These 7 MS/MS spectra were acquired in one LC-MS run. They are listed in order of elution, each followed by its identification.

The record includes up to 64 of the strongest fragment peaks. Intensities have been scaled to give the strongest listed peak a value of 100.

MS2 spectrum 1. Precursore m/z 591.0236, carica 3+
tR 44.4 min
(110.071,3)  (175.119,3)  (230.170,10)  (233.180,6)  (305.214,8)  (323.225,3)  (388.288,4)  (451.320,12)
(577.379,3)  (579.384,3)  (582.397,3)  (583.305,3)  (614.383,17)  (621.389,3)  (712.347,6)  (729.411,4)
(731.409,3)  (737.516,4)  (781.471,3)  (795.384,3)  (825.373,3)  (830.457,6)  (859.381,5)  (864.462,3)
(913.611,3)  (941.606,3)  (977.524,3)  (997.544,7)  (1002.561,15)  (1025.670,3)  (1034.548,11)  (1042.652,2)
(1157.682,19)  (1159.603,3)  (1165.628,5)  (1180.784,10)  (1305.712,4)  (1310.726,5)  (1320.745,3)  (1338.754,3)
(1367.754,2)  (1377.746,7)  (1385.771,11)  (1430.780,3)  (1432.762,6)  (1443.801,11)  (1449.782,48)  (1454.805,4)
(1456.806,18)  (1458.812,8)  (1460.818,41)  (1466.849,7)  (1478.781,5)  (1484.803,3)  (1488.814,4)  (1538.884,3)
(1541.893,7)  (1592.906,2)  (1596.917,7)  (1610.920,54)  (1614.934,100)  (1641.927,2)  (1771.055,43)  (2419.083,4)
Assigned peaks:
  451.320 y1 +K[+304.2071]
  614.383 y2 +Y
  729.411 y3 +D
  830.457 y4 +T
  977.524 y5 +F
  1034.548 y6 +G
  737.516 b1 +[+304.2071]-K[+304.2071]
  941.606 b3 +GF
  1042.652 b4 +T
  1157.682 b5 +D
  1320.745 b6 +Y
  913.611 a3
  1771.055 precursor
  305.214 cleaved tag
Top hit: [+304.2071]-K[+304.2071]GFTDYK[+304.2071]
Confidence: 0.90
Close rivals: none in contention
Backbone bonds with an ion: 6 of 6
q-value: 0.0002
Source protein: Beta-hexosaminidase subunit alpha (Hexa, Q641X3)
Measured neutral mass: 1770.049 Da

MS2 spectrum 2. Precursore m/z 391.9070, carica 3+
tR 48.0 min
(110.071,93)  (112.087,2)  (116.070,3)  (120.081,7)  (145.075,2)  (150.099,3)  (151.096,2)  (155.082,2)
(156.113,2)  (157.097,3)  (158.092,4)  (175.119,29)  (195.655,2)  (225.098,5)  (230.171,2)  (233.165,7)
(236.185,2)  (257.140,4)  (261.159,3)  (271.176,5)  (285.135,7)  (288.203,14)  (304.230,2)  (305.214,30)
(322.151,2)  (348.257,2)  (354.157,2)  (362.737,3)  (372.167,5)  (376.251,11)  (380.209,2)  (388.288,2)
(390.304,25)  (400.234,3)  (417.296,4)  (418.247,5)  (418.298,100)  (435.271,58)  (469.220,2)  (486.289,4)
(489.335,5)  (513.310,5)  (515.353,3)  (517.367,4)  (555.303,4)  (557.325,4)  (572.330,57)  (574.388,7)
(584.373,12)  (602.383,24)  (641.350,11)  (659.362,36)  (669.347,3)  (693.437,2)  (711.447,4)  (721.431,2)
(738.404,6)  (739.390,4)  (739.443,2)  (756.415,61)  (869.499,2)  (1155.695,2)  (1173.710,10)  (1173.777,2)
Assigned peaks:
  175.119 y1 +R
  288.203 y2 +L
  435.271 y3 +F
  572.330 y4 +H
  659.362 y5 +S
  756.415 y6 +P
  418.298 b1 +[+304.2071]-L
  515.353 b2 +P
  602.383 b3 +S
  739.443 b4 +H
  158.092 y1-NH3
  271.176 y2-NH3
  418.247 y3-NH3
  555.303 y4-NH3
  641.350 y5-H2O
  738.404 y6-H2O
  739.390 y6-NH3
  584.373 b3-H2O
  721.431 b4-H2O
  390.304 a1
  574.388 a3
  711.447 a4
  1173.710 precursor
  225.098 internal SH
  233.165 internal FL-CO
  257.140 internal HF-CO
  261.159 internal FL
  285.135 internal HF
  322.151 internal PSH
  354.157 internal SHF-H2O
  372.167 internal SHF
  469.220 internal PSHF
  110.071 Imm-H
  112.087 Imm-R-NH3
  120.081 Imm-F
  305.214 cleaved tag
Top hit: [+304.2071]-LPSHFLR
Confidence: 0.99
Close rivals: none in contention
Backbone bonds with an ion: 6 of 6
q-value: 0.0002
Source protein: Large ribosomal subunit protein bL28m (Mrpl28, A0A8I6AFT9)
Measured neutral mass: 1172.699 Da

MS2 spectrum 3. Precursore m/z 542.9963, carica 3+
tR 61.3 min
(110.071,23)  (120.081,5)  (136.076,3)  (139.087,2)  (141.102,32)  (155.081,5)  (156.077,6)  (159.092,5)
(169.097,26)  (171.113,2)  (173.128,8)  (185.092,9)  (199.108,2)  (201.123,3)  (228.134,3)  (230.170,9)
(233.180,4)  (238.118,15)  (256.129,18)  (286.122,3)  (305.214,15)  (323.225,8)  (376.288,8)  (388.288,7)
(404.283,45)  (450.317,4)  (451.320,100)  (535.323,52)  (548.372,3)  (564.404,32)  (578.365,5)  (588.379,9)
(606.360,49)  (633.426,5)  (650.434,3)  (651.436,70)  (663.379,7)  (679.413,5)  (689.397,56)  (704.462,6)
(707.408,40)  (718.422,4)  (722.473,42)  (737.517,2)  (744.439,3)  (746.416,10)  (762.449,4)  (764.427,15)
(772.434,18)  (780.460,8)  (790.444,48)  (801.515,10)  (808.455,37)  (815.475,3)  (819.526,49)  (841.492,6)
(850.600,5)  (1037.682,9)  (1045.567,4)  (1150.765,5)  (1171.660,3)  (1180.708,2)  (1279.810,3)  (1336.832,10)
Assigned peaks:
  451.320 y1 +K[+304.2071]
  564.404 y2 +L
  651.436 y3 +S
  722.473 y4 +A
  819.526 y5 +P
  404.283 b1 +[+304.2071]-V
  535.323 b2 +M
  606.360 b3 +A
  707.408 b4 +T
  808.455 b5 +T
  633.426 y3-H2O
  704.462 y4-H2O
  801.515 y5-H2O
  689.397 b4-H2O
  790.444 b5-H2O
  1045.567 b8-H2O
  376.288 a1
  578.365 a3
  679.413 a4
  780.460 a5
  141.102 internal PA-CO
  169.097 internal PA
  171.113 internal TP-CO
  173.128 internal SL-CO
  199.108 internal TP
  201.123 internal SL
  238.118 internal PAS-H2O
  256.129 internal PAS
  305.214 cleaved tag
Top hit: [+304.2071]-VMATTPASLK[+304.2071]
Confidence: 0.99
Close rivals: none in contention
Backbone bonds with an ion: 9 of 9
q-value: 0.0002
Measured neutral mass: 1625.967 Da

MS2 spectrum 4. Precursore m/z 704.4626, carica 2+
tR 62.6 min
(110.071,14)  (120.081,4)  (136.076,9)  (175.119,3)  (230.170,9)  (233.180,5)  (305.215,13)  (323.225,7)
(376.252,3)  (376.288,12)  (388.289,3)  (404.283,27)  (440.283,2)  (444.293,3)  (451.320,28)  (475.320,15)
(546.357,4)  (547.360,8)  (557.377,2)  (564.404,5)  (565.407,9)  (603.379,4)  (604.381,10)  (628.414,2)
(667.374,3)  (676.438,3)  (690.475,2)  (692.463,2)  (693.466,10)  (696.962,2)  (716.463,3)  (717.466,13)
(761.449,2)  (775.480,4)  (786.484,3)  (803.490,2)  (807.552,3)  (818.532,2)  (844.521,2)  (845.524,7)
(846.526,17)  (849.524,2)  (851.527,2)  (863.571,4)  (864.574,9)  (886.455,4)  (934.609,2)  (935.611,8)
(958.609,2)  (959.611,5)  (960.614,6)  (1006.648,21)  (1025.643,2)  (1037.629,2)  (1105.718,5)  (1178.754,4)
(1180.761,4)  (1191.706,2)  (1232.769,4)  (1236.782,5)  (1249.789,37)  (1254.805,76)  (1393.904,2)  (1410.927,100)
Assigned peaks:
  451.320 y1 +K[+304.2071]
  564.404 y2 +I
  692.463 y3 +Q
  404.283 b1 +[+304.2071]-V
  475.320 b2 +A
  546.357 b3 +A
  603.379 b4 +G
  716.463 b5 +L
  844.521 b6 +Q
  376.288 a1
  305.215 cleaved tag
Top hit: [+304.2071]-VAAGLQIK[+304.2071]
Confidence: 0.99
Close rivals: none in contention
Backbone bonds with an ion: 7 of 7
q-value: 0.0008
Source protein: Importin subunit beta-1 (Kpnb1, F2Z3Q8)
Measured neutral mass: 1406.911 Da

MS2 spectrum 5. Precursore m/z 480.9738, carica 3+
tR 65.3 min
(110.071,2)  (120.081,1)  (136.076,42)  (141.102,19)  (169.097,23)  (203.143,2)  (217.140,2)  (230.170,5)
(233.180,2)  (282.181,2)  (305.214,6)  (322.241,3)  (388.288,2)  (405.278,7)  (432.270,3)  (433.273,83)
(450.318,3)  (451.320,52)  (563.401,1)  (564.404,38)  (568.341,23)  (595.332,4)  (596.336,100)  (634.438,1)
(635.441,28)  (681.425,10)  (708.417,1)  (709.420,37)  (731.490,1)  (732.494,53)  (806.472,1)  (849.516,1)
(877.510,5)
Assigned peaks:
  451.320 y1 +K[+304.2071]
  564.404 y2 +I
  635.441 y3 +A
  732.494 y4 +P
  433.273 b1 +[+304.2071]-Q
  596.336 b2 +Y
  709.420 b3 +L
  806.472 b4 +P
  877.510 b5 +A
  405.278 a1
  568.341 a2
  681.425 a3
  849.516 a5
  141.102 internal PA-CO
  169.097 internal PA
  282.181 internal LPA
  136.076 Imm-Y
  305.214 cleaved tag
Top hit: [+304.2071]-QYLPAIK[+304.2071]
Confidence: 0.99
Close rivals: none in contention
Backbone bonds with an ion: 6 of 6
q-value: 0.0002
Source protein: Fibrinogen alpha chain (Fga, P06399)
Measured neutral mass: 1439.900 Da

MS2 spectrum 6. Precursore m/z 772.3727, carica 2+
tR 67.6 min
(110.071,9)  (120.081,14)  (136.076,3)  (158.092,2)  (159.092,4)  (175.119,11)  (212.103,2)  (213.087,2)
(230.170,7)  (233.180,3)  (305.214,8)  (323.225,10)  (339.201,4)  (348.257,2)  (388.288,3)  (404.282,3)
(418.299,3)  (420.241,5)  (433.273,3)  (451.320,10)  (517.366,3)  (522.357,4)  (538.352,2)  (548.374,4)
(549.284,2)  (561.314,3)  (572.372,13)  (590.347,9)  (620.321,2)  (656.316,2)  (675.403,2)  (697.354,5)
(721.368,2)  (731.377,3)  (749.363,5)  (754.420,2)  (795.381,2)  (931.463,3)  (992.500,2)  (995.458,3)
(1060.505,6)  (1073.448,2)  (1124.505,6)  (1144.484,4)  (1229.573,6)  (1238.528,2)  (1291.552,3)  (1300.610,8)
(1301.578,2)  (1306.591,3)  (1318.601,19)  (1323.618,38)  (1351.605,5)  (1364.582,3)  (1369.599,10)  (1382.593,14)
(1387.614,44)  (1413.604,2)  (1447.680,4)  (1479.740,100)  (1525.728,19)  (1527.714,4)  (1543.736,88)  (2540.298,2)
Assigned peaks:
  175.119 y1 +R
  561.314 y4 +SWL
  795.381 y6 +M[+15.9949]S
  995.458 y8 +AE
  1124.505 y9 +E
  420.241 b1 +[+304.2071]-D
  549.284 b2 +E
  620.321 b3 +A
  749.363 b4 +E
  158.092 y1-NH3
  931.463 y8-CH4SO
  1060.505 y9-CH4SO
  1238.528 b8-H2O
  1351.605 b9-H2O
  721.368 a4
  1543.736 precursor
  159.092 Imm-W
  305.214 cleaved tag
Top hit: [+304.2071]-DEAEM[+15.9949]SSWLR
Confidence: 0.90
Close rivals: none in contention
Backbone bonds with an ion: 6 of 9
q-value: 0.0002
Source protein: Spectrin beta chain, non-erythrocytic 2 (Sptbn2, Q9QWN8)
Measured neutral mass: 1542.731 Da

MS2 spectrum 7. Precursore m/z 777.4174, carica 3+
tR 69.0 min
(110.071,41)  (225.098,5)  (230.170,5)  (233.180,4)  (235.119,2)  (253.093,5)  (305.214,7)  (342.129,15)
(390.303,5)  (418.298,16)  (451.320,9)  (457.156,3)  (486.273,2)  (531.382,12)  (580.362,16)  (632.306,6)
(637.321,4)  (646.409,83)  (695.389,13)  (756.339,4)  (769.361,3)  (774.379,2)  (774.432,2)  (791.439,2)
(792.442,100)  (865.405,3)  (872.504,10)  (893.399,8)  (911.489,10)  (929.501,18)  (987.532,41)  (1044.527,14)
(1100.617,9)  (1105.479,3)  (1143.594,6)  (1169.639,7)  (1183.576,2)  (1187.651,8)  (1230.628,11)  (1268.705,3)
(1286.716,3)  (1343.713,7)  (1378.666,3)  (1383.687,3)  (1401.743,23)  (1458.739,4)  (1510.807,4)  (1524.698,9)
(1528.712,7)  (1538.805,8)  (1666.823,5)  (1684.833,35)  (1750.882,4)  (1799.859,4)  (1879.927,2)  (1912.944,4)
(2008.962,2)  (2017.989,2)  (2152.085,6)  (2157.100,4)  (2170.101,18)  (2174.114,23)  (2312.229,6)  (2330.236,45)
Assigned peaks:
  451.320 y1 +K[+304.2071]
  580.362 y2 +E
  695.389 y3 +D
  792.442 y4 +P
  929.501 y5 +H
  1044.527 y6 +D
  1143.594 y7 +V
  1230.628 y8 +S
  1343.713 y9 +I
  1458.739 y10 +D
  1684.833 y12 +PE
  1799.859 y13 +D
  1912.944 y14 +L
  418.298 b1 +[+304.2071]-L
  531.382 b2 +L
  646.409 b3 +D
  872.504 b5 +PE
  987.532 b6 +D
  1100.617 b7 +I
  1187.651 b8 +S
  1286.716 b9 +V
  1401.743 b10 +D
  1538.805 b11 +H
  1750.882 b13 +PD
  1879.927 b14 +E
  774.432 y4-H2O
  911.489 y5-H2O
  1666.823 y12-H2O
  1169.639 b8-H2O
  1268.705 b9-H2O
  390.303 a1
  1510.807 a11
  2330.236 precursor
  225.098 internal DH-CO
  235.119 internal HP
  253.093 internal DH
  342.129 internal DPE
  457.156 internal DPED
  110.071 Imm-H
  305.214 cleaved tag
Top hit: [+304.2071]-LLDPEDISVDHPDEK[+304.2071]
Confidence: 0.99
Close rivals: none in contention
Backbone bonds with an ion: 13 of 14
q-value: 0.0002
Source protein: Spectrin beta chain (Sptbn1, A6JQC5)
Measured neutral mass: 2329.230 Da

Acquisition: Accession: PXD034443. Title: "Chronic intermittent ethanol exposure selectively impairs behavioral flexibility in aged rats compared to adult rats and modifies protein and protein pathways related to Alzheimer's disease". The sample comes from Rattus norvegicus. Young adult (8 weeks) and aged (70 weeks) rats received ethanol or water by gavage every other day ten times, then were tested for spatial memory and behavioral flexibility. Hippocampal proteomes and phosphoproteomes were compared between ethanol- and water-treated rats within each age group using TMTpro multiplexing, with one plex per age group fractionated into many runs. Conditions of this sample: material: hippocampus; time: young adult (8 weeks old at start); tmt mix: ethanol gavage and water gavage rats; fraction: 16. For digestion, trypsin was used. Run on Q Exactive HF.